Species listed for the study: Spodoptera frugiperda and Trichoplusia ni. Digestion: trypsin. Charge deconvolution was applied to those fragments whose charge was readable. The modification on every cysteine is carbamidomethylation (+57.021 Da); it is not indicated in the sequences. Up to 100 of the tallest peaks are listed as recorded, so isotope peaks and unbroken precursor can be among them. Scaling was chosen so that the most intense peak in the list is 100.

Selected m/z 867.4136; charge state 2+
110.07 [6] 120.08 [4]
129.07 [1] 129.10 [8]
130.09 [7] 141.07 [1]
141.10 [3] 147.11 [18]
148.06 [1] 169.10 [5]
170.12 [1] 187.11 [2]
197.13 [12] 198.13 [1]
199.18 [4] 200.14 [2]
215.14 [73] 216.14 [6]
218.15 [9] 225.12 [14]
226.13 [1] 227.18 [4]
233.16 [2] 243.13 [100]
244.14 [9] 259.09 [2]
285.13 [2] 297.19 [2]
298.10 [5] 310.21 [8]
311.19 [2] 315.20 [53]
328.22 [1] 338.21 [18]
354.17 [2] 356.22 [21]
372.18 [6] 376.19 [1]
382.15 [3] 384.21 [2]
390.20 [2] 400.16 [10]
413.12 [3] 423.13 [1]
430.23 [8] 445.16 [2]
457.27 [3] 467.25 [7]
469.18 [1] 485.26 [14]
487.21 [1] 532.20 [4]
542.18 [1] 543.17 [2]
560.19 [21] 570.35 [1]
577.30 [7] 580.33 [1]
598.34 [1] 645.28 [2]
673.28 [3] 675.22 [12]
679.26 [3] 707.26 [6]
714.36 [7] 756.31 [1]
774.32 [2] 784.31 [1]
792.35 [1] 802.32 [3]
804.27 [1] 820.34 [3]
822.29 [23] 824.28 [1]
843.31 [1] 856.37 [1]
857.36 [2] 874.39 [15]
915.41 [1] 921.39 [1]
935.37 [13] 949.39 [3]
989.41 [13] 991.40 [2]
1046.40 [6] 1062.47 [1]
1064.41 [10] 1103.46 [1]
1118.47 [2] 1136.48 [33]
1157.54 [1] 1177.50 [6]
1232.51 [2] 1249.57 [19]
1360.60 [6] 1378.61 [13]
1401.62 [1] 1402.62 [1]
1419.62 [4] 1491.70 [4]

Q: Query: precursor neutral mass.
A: The expression (m/z − 1.00728) × 2 evaluates to 1732.813 Da.

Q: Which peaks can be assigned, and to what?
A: 147.11 is y1 | 218.15 is y2 | 315.20 is y3 | 430.23 is y4 | 577.30 is y5 | 714.36 is y6 | 874.39 is y7 | 989.41 is y8 | 1136.48 is y9 | 1249.57 is y10 | 1378.61 is y11 | 1491.70 is y12 | 243.13 is b2 | 356.22 is b3 | 485.26 is b4 | 598.34 is b5 | 1157.54 is b9 | 1419.62 is b11 | 129.10 is y1-18 | 130.09 is y1-17 | 200.14 is y2-18 | 297.19 is y3-18 | 856.37 is y7-18 | 857.36 is y7-17 | 1118.47 is y9-18 | 1360.60 is y11-18 | 225.12 is b2-18 | 338.21 is b3-18 | 467.25 is b4-18 | 580.33 is b5-18 | 1401.62 is b11-18 | 215.14 is a2 | 328.22 is a3 | 457.27 is a4 | 570.35 is a5 | 141.10 is internal-PA-28 | 169.10 is internal-PA | 199.18 is internal-LI-28 | 227.18 is internal-LI | 285.13 is internal-HF | 298.10 is internal-CH | 376.19 is internal-IFD | 390.20 is internal-EIF | 400.16 is internal-HFD | 413.12 is internal-DCH | 423.13 is internal-FDC | 445.16 is internal-CHF | 560.19 is internal-FDCH | 110.07 is imm H | 120.08 is imm F | 216.14 is a2 iso1 | 226.13 is b2-18 iso1 | 244.14 is b2 iso1 | 1402.62 is b11-18 iso1

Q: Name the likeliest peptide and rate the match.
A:
#1 ELIEIFDCHFDPAK: 99%

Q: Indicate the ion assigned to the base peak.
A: m/z 243.13 is identified as b2, representing the first 2 residues (EL), charge 1+.

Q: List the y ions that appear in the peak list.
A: y1, y2, y3, y4, y5, y6, y7, y8, y9, y10, y11 and y12.

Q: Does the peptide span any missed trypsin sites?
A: No, none.

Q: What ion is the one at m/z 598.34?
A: The ion b5 accounts for m/z 598.34: the first 5 residues (ELIEI), charge 1+.